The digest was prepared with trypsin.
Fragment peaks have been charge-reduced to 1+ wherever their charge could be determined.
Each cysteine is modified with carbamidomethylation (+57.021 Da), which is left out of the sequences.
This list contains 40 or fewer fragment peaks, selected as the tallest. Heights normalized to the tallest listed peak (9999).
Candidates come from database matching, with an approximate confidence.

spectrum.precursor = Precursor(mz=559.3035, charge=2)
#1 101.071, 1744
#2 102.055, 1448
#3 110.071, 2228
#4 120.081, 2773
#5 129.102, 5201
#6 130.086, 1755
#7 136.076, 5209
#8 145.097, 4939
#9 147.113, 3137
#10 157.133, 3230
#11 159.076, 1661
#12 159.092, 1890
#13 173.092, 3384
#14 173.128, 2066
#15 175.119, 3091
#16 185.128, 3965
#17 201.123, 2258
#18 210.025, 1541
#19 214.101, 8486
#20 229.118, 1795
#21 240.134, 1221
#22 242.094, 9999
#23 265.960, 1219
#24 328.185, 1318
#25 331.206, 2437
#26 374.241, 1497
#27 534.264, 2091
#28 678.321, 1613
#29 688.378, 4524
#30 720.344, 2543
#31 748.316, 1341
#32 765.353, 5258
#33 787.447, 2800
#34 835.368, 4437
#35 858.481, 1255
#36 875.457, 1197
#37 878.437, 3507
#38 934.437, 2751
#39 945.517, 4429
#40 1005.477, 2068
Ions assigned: y1 (147.11), y4 (374.24), y6 (688.38), y7 (787.45), y8 (858.48), y9 (945.52), b2 (173.09), y1-H2O (129.10), y1-NH3 (130.09), a2 (145.10), Imm-Q (101.07), Imm-W (159.09)
First choice: TASAVWQGGLK [very strong, 99%]
Formula: C50H80N14O15; Precursor mass error: -0.3 ppm; Intensity explained: 31%; Cleavages seen: 6 of 10; Precursor neutral mass: 1116.592 Da; Residues the ladder does not order: T1-A2, W6-Q7, G8-L10